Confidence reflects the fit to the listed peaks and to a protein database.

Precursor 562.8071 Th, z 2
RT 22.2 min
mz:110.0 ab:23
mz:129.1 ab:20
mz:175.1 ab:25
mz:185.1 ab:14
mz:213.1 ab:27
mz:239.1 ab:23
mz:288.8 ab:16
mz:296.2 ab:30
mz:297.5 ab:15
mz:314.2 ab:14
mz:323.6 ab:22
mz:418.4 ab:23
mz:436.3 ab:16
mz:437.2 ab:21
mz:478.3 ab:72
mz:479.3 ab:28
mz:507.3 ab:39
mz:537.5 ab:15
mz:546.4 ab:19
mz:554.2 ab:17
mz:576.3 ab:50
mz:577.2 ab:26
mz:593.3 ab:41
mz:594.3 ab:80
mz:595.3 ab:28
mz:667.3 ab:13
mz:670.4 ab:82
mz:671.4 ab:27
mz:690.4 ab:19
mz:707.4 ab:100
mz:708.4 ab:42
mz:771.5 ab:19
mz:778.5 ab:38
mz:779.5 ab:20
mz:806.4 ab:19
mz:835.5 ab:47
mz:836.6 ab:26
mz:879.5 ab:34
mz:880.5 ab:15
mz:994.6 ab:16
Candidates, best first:
- APQQPGKEAAK (confidence 60%)
- LFRMASKDR with an M+1 precursor (confidence 10%)
Observed mass: 1123.600 Da
Ion assignments, taking the likeliest candidate:
mz:110.0 ab:23 ?
mz:129.1 ab:20 y1-H2O
mz:175.1 ab:25 ?
mz:185.1 ab:14 ?
mz:213.1 ab:27 ?
mz:239.1 ab:23 ?
mz:288.8 ab:16 ?
mz:296.2 ab:30 ?
mz:297.5 ab:15 b3
mz:314.2 ab:14 ?
mz:323.6 ab:22 ?
mz:418.4 ab:23 y4
mz:436.3 ab:16 ?
mz:437.2 ab:21 ?
mz:478.3 ab:72 ?
mz:479.3 ab:28 ?
mz:507.3 ab:39 ?
mz:537.5 ab:15 ?
mz:546.4 ab:19 y5
mz:554.2 ab:17 p-H2O^2
mz:576.3 ab:50 ?
mz:577.2 ab:26 ?
mz:593.3 ab:41 ?
mz:594.3 ab:80 ?
mz:595.3 ab:28 ?
mz:667.3 ab:13 ?
mz:670.4 ab:82 ?
mz:671.4 ab:27 ?
mz:690.4 ab:19 b7-NH3
mz:707.4 ab:100 b7
mz:708.4 ab:42 b7 13C
mz:771.5 ab:19 ?
mz:778.5 ab:38 ?
mz:779.5 ab:20 ?
mz:806.4 ab:19 ?
mz:835.5 ab:47 ?
mz:836.6 ab:26 ?
mz:879.5 ab:34 ?
mz:880.5 ab:15 ?
mz:994.6 ab:16 ?

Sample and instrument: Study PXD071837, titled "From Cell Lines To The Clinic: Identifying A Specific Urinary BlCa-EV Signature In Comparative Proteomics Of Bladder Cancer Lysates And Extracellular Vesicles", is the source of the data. Sample: Homo sapiens. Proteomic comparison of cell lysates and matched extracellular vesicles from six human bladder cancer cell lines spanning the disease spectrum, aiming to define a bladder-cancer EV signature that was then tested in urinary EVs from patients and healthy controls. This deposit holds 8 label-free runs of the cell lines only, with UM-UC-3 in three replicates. Cleaved with trypsin. Instrument: Orbitrap Eclipse (fragmentation by HCD). Fragments were measured at unit resolution, so match them within 0.5 m/z.